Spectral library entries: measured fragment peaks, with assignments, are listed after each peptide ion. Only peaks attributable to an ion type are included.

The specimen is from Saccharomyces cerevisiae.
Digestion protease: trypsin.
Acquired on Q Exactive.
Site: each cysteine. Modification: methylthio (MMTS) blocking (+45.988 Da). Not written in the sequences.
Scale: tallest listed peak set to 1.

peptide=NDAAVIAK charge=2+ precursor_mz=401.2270
72.0813,0.922 = imm(V);
84.0811,0.567 = imm(K-NH3);
86.0968,1.000 = imm(L/I);
87.0557,0.423 = a1;
88.0395,0.314 = imm(D);
129.1021,0.695 = y1-H2O;
130.0858,0.231 = y1-NH3;
147.1124,0.452 = y1;
200.1384,0.075 = y2-H2O;
202.0814,0.170 = a2;
213.0497,0.085 = b2-NH3;
218.1493,0.439 = y2;
230.0763,0.221 = b2;
242.1485,0.168 = int(AAV);
284.0871,0.096 = b3-NH3;
284.1955,0.101 = int(AVI);
301.1137,0.116 = b3;
331.2328,0.523 = y3;
355.2325,0.098 = int(AAVI);
357.1768,0.103 = int(DAAV);
430.3004,0.306 = y4;
501.3373,0.342 = y5;
572.3768,0.285 = y6;
687.4007,0.088 = y7
Posterior probability: 99%

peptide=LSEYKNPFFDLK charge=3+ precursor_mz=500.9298
120.0806,0.514 = imm(F);
129.1019,1.000 = y1-H2O;
130.0856,0.110 = y1-NH3;
136.0755,0.689 = imm(Y);
147.1124,0.430 = y1;
173.1278,0.291 = a2;
183.1122,0.096 = b2-H2O;
189.0873,0.067 = int(SE-CO);
201.1232,0.661 = b2;
217.0827,0.066 = int(SE);
229.1175,0.266 = int(DL);
260.1960,0.315 = y2;
507.2195,0.180 = int(PFFD);
735.3620,0.075 = b6;
766.4121,0.338 = y6;
880.4471,0.197 = y7
Posterior probability: 99%

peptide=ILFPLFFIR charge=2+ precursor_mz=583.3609
86.0966,0.948 = imm(L/I);
120.0804,0.405 = imm(F);
175.1183,0.087 = y1;
183.1484,0.110 = int(PL-CO);
199.1794,0.676 = a2;
211.1430,0.132 = int(PL);
217.1337,0.036 = int(FP-CO);
227.1743,0.536 = b2;
245.1264,0.045 = int(FP);
358.2108,0.088 = int(LFP);
396.7408,0.188 = y6++;
435.2682,0.043 = y3;
505.2786,0.031 = int(FPLF);
695.4117,0.194 = y5;
792.4718,1.000 = y6;
939.5402,0.484 = y7;
1052.6173,0.048 = y8
Posterior probability: 99%